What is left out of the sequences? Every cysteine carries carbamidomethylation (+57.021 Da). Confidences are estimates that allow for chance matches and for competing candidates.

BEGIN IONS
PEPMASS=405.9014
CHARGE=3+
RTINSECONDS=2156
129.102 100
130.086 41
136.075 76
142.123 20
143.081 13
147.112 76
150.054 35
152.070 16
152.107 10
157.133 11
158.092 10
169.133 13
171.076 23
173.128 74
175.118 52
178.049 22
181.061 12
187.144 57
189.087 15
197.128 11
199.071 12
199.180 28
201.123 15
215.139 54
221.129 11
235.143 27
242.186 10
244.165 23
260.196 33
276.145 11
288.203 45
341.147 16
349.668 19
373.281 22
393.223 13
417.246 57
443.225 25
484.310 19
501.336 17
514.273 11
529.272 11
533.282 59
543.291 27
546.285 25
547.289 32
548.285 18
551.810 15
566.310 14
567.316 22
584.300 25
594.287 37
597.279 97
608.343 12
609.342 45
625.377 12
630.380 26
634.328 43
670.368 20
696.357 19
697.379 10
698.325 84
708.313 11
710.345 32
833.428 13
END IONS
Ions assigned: [(129.10, "y(1)-H2O"), (130.09, "y(1)-NH3"), (147.11, "y(1)"), (187.14, "y(3)²⁺"), (242.19, "b(2)"), (260.20, "y(2)"), (349.67, "b(6)-NH3²⁺"), (373.28, "y(3)"), (484.31, "y(4)-NH3"), (501.34, "y(4)"), (543.29, "y(9)-NH3²⁺"), (551.81, "y(9)²⁺"), (630.38, "y(5)"), (698.33, "b(6)-NH3")]
Peptide matches:
#1 LKDTQEQLLK (0.99)
Modifications: none | Chemical formula: C53H94N14O18 | Precursor error: -3.8 ppm | Cleavages seen: 7 of 9 | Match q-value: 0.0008 | Observed mass: 1214.682 Da

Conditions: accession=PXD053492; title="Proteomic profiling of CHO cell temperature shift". The sample was obtained from Cricetulus griseus. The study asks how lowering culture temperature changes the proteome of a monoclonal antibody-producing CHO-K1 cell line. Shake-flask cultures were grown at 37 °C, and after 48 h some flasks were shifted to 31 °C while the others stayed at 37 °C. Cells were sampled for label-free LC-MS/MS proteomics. Conditions of this sample: strain: CHO-K1 (monoclonal antibody producing); material: cells; medium: SFM-II; treatment: temperature shift to 31 °C. Digest: trypsin. Acquired on Orbitrap Eclipse with HCD.